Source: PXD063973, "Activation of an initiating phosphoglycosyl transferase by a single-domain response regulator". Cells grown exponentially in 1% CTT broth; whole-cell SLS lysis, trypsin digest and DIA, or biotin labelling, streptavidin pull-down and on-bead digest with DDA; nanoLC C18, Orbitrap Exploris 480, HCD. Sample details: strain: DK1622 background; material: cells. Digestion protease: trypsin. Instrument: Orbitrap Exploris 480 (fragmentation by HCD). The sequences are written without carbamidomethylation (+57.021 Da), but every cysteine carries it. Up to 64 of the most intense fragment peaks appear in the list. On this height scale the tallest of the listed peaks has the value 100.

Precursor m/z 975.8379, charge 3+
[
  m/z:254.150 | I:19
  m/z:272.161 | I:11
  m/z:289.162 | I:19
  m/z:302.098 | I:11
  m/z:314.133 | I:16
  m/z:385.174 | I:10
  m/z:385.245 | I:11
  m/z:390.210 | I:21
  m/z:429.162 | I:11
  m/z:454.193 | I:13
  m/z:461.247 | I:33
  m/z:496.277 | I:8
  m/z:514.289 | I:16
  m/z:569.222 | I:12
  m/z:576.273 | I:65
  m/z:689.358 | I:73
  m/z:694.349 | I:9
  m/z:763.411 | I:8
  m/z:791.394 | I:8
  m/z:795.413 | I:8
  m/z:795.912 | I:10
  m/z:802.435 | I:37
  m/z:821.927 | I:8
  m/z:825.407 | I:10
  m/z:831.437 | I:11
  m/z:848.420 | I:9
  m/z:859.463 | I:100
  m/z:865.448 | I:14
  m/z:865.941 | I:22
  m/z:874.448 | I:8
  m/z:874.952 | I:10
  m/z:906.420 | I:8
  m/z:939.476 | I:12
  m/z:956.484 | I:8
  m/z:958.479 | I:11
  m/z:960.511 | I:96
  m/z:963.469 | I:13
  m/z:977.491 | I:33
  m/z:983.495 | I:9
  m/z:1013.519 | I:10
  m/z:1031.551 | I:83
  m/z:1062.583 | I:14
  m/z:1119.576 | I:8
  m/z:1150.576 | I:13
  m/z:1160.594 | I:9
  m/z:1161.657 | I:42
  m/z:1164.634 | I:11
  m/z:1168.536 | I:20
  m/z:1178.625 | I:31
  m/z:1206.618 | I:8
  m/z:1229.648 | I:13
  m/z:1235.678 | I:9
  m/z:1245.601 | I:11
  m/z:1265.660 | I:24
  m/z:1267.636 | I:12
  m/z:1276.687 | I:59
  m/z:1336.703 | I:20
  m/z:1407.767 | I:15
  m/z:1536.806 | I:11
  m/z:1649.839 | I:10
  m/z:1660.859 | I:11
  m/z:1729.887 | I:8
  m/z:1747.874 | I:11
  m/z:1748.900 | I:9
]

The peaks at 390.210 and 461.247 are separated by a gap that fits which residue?
The peaks are 71.037 apart, matching alanine (A) with residue mass 71.037.

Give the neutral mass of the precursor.
With 1.00728 as the proton mass, (m/z − 1.00728) × 3 = 2924.492 Da.

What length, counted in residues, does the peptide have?
The peptide is 30 residues long.

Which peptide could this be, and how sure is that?
ASLLELGAAHVVDPTDASFATGLLDATGGR
Chance of being right: 99%
Could also be: none

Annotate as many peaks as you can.
ion	m/z
y9	859.463
y10	960.511
y11	1031.551
y7	689.358
y6	576.273
b13	1276.687
b12	1161.657
y8	802.435
y5	461.247
y12	1178.625
y13	1265.660
y4	390.210
y14	1336.703
y3	289.162
b3-H2O	254.150
int(DPT)	314.133
b5	514.289
b11	1062.583
b18-H2O++	865.448
int(DPTD)	429.162
b18	1747.874
b17	1660.859
b3	272.161
b4	385.245
b16++ iso1	795.912
int(PTDA)	385.174
y17++	825.407
b18++ iso1	874.952
y17	1649.839
y12-H2O	1160.594
b20++	983.495
b18-H2O	1729.887
y25++	1206.618
b5-H2O	496.277
b17-H2O++	821.927
b16++	795.413
b18++	874.448

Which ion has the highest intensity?
m/z 859.463 represents y9, namely the last 9 residues (GLLDATGGR), charge 1+.

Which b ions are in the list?
b3, b4, b5, b11, b12, b13, b16, b17, b18 and b20.

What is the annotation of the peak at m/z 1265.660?
m/z 1265.660 = y13; the last 13 residues (SFATGLLDATGGR), charge 1+.